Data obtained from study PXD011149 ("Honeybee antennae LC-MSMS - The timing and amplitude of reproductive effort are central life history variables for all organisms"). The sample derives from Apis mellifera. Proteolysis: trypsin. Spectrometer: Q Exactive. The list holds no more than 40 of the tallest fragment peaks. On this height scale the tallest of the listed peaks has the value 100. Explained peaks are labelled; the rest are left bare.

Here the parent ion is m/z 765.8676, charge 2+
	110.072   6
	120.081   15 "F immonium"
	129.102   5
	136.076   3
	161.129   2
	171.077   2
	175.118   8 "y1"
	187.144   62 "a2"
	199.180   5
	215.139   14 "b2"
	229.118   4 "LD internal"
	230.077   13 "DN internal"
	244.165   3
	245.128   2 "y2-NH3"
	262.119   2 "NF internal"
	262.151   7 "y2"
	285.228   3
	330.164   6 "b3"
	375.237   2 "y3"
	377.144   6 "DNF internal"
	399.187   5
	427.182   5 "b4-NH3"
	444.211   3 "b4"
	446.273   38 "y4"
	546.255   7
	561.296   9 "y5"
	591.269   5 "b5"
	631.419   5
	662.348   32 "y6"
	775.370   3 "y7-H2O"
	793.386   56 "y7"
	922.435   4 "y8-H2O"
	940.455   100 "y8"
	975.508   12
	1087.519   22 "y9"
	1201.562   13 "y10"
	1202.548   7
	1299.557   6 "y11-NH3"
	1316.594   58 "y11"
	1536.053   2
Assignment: TLDNFFMTDAISR [99%]
Molecular formula: C67H103N17O22S; Mass error: +1.4 ppm; Intensity explained: 88%; Backbone bonds with an ion: 11 of 12; From protein: NADH-ubiquinone oxidoreductase 75 kDa subunit, mitochondrial (Ndufs1, A0A7M6W5S3); Residues: 695-707; Protein's organism: Apis mellifera; Neutral mass: 1529.721 Da; Residues whose order the peaks leave open: T1-L2